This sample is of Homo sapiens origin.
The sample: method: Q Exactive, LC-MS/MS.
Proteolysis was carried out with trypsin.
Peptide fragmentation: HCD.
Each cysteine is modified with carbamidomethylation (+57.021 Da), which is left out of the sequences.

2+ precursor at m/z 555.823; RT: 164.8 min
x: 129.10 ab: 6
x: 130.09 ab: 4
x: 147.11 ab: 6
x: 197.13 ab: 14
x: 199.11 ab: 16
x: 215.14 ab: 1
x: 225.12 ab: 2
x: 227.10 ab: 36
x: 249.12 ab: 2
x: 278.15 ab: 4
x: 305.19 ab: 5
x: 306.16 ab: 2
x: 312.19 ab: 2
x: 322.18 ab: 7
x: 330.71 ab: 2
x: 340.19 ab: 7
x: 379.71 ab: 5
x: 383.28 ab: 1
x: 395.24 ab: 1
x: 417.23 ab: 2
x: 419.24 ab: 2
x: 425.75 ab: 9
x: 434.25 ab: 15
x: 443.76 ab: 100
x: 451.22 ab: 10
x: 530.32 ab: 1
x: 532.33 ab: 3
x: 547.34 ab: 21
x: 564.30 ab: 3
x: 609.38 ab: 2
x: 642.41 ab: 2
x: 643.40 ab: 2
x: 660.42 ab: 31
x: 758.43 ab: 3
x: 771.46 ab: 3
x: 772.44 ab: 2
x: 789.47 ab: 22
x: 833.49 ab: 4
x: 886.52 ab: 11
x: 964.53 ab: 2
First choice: (-17.03)-QLPELIRMK
Estimated confidence: confident
Modifications: cyclisation to pyroglutamate on the N-terminus; Chemical formula: C50H87N13O13S; Calculated mass: 1109.6267 Da; Matched intensity: 90%; Backbone bonds with an ion: 7 of 8; Protein match: Thymidine phosphorylase (TYMP, P19971)
Annotated peaks: y1-H2O (129.10) | y1-NH3 (130.09) | y1 (147.11) | a2 (197.13) | PE-CO internal (199.11) | b2 (225.12) | PE internal (227.10) | y2 (278.15) | b3 (322.18) | y5++ (330.71) | LPE internal (340.19) | LIR internal (383.28) | y6++ (395.24) | y3 (434.25) | y7++ (443.76) | b4 (451.22) | y4 (547.34) | b5 (564.30) | PELIR internal (609.38) | y5-NH3 (643.40) | y5 (660.42) | y6-H2O (771.46) | y6-NH3 (772.44) | y6 (789.47) | b7 (833.49) | y7 (886.52) | b8 (964.53)